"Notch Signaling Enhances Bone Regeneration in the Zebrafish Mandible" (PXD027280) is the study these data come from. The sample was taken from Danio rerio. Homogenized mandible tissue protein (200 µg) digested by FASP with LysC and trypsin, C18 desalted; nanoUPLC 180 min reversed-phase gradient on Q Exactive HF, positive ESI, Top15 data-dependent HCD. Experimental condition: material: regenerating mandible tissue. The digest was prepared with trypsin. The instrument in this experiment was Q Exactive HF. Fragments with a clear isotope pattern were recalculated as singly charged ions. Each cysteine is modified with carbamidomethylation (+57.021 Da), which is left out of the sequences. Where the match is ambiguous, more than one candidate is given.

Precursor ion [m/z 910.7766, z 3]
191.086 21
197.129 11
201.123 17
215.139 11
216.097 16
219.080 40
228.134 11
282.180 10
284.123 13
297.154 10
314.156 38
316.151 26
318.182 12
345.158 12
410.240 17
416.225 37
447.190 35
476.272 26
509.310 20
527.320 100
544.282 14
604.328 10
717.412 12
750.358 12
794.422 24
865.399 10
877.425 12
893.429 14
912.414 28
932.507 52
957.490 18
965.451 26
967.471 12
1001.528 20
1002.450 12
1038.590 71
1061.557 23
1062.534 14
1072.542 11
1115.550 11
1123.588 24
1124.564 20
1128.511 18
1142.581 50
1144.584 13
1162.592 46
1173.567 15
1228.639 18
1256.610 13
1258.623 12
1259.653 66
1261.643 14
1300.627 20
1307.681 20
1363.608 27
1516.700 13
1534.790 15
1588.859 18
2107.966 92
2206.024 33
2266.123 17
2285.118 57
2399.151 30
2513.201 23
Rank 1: MSLDPADLTHDTTGLTESQLQSLEK
Estimated confidence: 0.90
PTMs: none
Molecular formula: C114H188N30O45S
Precursor mass error: +0.5 ppm
Intensity explained: 31%
Organism: Danio rerio
Precursor neutral mass: 2729.308 Da
Stretches of unproven order: M1-S2, P5-D11, T12-L15, S18-Q19, S22-K25
Peaks accounted for: 932.507 y8; 1142.581 y21++; 1162.592 y10; 219.080 b2; 314.156 b3-H2O; 447.190 b4; 2399.151 y22; 476.272 y4; 316.151 int(SLD); 1061.557 y9; 191.086 a2; 2266.123 y21-H2O; 1534.790 y14; 284.123 int(DPA); 1144.584 y10-H2O; 1256.610 y23++; 717.412 y6; 604.328 y5